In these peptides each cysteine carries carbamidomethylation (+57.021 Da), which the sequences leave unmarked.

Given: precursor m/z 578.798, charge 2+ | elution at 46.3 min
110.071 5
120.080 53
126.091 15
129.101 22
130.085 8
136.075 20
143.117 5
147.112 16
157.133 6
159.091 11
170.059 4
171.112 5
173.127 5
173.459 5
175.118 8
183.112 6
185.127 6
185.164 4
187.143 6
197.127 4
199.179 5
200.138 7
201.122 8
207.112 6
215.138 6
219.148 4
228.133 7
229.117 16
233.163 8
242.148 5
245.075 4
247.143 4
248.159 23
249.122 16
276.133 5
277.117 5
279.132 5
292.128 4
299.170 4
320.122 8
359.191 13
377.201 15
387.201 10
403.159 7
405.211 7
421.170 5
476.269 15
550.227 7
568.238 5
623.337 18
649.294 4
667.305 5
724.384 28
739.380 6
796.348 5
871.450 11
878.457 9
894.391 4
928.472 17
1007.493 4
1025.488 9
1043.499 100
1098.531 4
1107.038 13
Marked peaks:
1043.50  y9
120.08  immonium F
724.38  y6
248.16  y2
129.10  y1-H2O
623.34  y5
928.47  y8
249.12  internal FT
229.12  b2
147.11  y1
476.27  y4
377.20  y3
359.19  y3-H2O
871.45  y7
1025.49  y9-H2O
201.12  a2
320.12  internal N(+0.98)GF
130.09  y1-NH3
421.17  internal N(+0.98)GFT
219.15  internal FV-CO
247.14  internal FV
Call: IN(+0.98)GFTFVETK (prob. 99%)
Elemental formula: C54H81N11O17 | Share of listed intensity explained: 59% | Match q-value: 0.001

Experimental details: Sample details: organism: mouse gut microbiome with Escherichia coli spike-in; material: feces peptides spiked with E. coli peptides; treatment: 13C-labeled E. coli peptide spike-in; dose: 50 atom% 13C. Peptides were generated by digestion with trypsin. MS/MS on Orbitrap Fusion, fragmentation by HCD.